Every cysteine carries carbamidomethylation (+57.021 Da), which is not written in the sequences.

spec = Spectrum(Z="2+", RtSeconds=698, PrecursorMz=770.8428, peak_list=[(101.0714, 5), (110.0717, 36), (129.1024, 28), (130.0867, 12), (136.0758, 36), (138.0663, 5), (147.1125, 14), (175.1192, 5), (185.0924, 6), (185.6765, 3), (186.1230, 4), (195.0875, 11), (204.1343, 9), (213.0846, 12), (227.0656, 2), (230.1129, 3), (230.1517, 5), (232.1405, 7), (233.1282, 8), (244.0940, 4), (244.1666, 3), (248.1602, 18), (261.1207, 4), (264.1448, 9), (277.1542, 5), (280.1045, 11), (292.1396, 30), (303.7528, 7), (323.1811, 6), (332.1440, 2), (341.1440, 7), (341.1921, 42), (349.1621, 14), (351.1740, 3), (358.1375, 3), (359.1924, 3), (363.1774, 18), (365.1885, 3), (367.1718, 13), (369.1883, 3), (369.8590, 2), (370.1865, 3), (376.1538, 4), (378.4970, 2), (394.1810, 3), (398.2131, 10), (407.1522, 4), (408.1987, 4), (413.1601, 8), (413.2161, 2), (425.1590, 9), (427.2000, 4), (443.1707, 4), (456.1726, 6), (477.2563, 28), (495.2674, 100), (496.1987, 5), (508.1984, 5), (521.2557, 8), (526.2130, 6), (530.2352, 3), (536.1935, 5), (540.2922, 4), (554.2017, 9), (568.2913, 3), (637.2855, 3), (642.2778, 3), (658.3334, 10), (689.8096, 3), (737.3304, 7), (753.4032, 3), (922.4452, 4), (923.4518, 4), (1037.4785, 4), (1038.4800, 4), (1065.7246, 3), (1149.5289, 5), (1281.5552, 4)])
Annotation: 101.0714 imm Q; 129.1024 y(1)-18; 130.0867 y(1)-17; 136.0758 imm Y; 147.1125 y(1); 230.1517 y(2)-18; 233.1282 a(2); 248.1602 y(2); 261.1207 b(2); 358.1375 b(3)-18; 359.1924 y(3)-18; 376.1538 b(3); 521.2557 y(5); 737.3304 y(7); 922.4452 y(9); 923.4518 y(9)+i; 1037.4785 y(10); 1038.4800 y(10)+i
Proposed peptide: YPDQDGKTDGSETK, 99%
Monoisotopic mass: 1539.6689 Da; Precursor error: +1.4 ppm; Bonds covered: 8 of 13; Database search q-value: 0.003; Neutral mass: 1539.671 Da; Stretches of unproven order: Y1-P2, G6-K7, T8-D9, G10-E12

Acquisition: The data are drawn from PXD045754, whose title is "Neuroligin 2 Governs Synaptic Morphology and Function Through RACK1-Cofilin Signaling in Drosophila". Sample from Drosophila melanogaster. Sample details: extract: affinity pull-down. The enzyme used for digestion was trypsin. Instrument: Q Exactive (fragmentation by HCD).